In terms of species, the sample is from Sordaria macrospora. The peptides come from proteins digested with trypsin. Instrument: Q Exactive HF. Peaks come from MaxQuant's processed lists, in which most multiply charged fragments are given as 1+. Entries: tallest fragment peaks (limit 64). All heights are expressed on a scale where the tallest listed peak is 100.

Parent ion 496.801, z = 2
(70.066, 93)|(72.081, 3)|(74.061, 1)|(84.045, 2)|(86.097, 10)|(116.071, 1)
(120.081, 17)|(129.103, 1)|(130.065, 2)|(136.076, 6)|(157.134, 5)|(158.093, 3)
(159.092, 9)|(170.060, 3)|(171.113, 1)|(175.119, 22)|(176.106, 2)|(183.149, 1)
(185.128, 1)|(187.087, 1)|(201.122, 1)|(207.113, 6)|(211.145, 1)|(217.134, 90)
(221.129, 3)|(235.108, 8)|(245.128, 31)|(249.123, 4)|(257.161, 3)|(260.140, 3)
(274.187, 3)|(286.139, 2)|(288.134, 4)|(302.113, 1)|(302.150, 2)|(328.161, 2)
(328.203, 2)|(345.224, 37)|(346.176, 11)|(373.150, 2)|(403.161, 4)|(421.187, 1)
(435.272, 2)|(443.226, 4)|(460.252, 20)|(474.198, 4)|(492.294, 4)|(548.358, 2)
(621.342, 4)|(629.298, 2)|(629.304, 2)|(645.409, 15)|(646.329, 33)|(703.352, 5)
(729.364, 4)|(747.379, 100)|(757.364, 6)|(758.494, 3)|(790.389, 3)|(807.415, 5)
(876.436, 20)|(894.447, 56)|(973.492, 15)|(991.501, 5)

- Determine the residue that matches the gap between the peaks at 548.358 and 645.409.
  Delta = 97.051; match: proline (P) (residue mass 97.053).

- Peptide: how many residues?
  8 residues.

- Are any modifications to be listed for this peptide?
  None.

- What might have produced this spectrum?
  YALPLFIR (prob. 99%)

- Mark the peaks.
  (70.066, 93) P immonium|(72.081, 3) n/a|(74.061, 1) n/a|(84.045, 2) n/a|(86.097, 10) L/I immonium|(116.071, 1) n/a
(120.081, 17) F immonium|(129.103, 1) n/a|(130.065, 2) n/a|(136.076, 6) Y immonium|(157.134, 5) n/a|(158.093, 3) y1-NH3+
(159.092, 9) n/a|(170.060, 3) n/a|(171.113, 1) n/a|(175.119, 22) y1+|(176.106, 2) n/a|(183.149, 1) n/a
(185.128, 1) n/a|(187.087, 1) n/a|(201.122, 1) n/a|(207.113, 6) a2+|(211.145, 1) n/a|(217.134, 90) n/a
(221.129, 3) n/a|(235.108, 8) b2+|(245.128, 31) n/a|(249.123, 4) n/a|(257.161, 3) n/a|(260.140, 3) n/a
(274.187, 3) n/a|(286.139, 2) n/a|(288.134, 4) n/a|(302.113, 1) n/a|(302.150, 2) n/a|(328.161, 2) n/a
(328.203, 2) n/a|(345.224, 37) n/a|(346.176, 11) n/a|(373.150, 2) n/a|(403.161, 4) n/a|(421.187, 1) n/a
(435.272, 2) y3+|(443.226, 4) n/a|(460.252, 20) n/a|(474.198, 4) n/a|(492.294, 4) n/a|(548.358, 2) y4+
(621.342, 4) n/a|(629.298, 2) n/a|(629.304, 2) n/a|(645.409, 15) y5+|(646.329, 33) n/a|(703.352, 5) n/a
(729.364, 4) n/a|(747.379, 100) n/a|(757.364, 6) n/a|(758.494, 3) y6+|(790.389, 3) n/a|(807.415, 5) n/a
(876.436, 20) n/a|(894.447, 56) n/a|(973.492, 15) n/a|(991.501, 5) n/a

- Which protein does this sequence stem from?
  Very long-chain fatty acid transport protein (SMACR_07434, A0A8S8ZMC7), residues 577 to 584.

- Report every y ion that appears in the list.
  y1, y3, y4, y5 and y6.